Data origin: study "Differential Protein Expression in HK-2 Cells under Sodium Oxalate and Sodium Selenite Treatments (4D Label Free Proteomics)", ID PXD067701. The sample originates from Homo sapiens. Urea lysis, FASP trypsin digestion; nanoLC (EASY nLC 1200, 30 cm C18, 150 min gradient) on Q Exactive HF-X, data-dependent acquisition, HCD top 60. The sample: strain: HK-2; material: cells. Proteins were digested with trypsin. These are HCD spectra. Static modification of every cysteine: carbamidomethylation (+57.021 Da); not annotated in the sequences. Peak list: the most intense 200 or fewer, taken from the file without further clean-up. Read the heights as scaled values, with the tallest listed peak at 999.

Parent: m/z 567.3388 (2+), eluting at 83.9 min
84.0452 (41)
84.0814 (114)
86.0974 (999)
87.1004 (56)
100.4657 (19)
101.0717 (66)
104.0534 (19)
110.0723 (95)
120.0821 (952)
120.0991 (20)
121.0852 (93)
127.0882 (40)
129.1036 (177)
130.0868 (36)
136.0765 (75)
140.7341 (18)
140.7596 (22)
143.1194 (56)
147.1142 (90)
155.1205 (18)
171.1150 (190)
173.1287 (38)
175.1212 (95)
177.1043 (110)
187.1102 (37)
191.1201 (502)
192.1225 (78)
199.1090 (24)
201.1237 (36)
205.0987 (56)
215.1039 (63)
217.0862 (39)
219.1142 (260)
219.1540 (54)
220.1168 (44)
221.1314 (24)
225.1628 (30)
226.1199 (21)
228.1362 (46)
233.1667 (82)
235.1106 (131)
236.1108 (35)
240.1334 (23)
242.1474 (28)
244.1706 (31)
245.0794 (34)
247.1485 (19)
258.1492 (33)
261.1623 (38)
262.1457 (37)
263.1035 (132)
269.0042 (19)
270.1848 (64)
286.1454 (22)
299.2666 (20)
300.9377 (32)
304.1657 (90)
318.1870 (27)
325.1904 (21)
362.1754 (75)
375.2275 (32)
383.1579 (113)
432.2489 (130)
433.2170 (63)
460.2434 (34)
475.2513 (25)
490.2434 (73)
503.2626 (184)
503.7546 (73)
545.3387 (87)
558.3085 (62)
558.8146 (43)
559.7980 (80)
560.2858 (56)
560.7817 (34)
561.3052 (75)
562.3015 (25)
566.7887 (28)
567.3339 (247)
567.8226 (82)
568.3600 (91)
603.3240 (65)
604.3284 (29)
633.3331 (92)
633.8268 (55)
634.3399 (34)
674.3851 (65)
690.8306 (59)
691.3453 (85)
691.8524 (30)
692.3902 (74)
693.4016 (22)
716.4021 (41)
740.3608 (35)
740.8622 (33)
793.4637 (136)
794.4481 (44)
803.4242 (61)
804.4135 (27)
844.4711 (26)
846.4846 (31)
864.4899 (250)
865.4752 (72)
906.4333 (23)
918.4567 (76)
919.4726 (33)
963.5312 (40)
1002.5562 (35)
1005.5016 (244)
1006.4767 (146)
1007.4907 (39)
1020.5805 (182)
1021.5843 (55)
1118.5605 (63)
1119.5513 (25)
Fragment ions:
y1 +K	147.11
y2 +D	262.15
y3 +L	375.23
y4 +G	432.25
y5 +I	545.34
y8 +ATF	864.49
y10 +GV	1020.58
b2 +IG	171.12
b3 +V	270.18
y1-H2O	129.10
y1-NH3	130.09
y8-H2O	846.48
a2	143.12
precursor++	567.33
int(GVA)	228.14
int(FIG)	318.19
K-NH3 immonium	84.08
L/I immonium	86.10
F immonium	120.08
L/I immonium 13C	87.10
F immonium 13C	121.09
y10 13C	1021.58
Ranking:
1. IGVATFIGLDK (prob. 0.99)
Modifications: none
Molecular formula: C53H88N12O15
Precursor error: +12.2 ppm
Matched intensity: 41%
Taxon: Homo sapiens
Cleavage: one end was not made by the enzyme